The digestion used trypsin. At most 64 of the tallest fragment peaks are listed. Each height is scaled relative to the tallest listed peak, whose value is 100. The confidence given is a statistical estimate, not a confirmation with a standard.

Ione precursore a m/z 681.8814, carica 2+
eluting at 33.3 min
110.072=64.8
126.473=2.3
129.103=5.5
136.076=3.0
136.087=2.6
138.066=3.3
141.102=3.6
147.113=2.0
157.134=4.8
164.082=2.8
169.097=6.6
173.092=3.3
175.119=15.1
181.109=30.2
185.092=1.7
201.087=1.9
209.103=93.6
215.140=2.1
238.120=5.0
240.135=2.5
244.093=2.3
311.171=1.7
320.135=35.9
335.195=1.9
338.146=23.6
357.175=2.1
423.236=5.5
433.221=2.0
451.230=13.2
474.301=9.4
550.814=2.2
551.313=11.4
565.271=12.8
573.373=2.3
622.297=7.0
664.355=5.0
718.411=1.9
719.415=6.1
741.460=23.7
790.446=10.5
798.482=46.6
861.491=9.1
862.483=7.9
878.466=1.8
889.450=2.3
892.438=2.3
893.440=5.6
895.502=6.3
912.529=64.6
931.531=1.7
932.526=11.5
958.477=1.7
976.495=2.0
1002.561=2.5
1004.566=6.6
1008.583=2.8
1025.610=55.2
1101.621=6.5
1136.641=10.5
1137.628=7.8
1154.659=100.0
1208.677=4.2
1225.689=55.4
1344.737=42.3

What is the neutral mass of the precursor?
Using (m/z − 1.00728) × 2, the mass is 1361.748 Da.

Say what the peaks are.
y1 at 175.119 | y4 at 474.301 | y5 at 573.373 | y7 at 741.460 | y8 at 798.482 | y9 at 912.529 | y10 at 1025.610 | y11 at 1154.659 | y12 at 1225.689 | b2 at 209.103 | b3 at 338.146 | b4 at 451.230 | b5 at 565.271 | b6 at 622.297 | b9 at 889.450 | b10 at 976.495 | y9-NH3 at 895.502 | y10-NH3 at 1008.583 | y11-H2O at 1136.641 | y11-NH3 at 1137.628 | y12-NH3 at 1208.677 | b3-H2O at 320.135 | b4-H2O at 433.221 | b10-H2O at 958.477 | a2 at 181.109 | a4 at 423.236 | int(PA-CO) at 141.102 | int(PA) at 169.097 | int(AE-CO) at 173.092 | int(AE) at 201.087 | int(ELN) at 357.175 | H immonium at 110.072

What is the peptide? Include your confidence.
HAELNGPAVSIVR, 0.99

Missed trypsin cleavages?
None present.

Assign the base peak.
The peak at m/z 1154.659 comes from y11, that is, the last 11 residues (ELNGPAVSIVR), charge 1+.

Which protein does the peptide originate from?
Diaminopimelate epimerase-like protein (SMACR_02057, A0A8S8ZXI9), residues 176 to 188.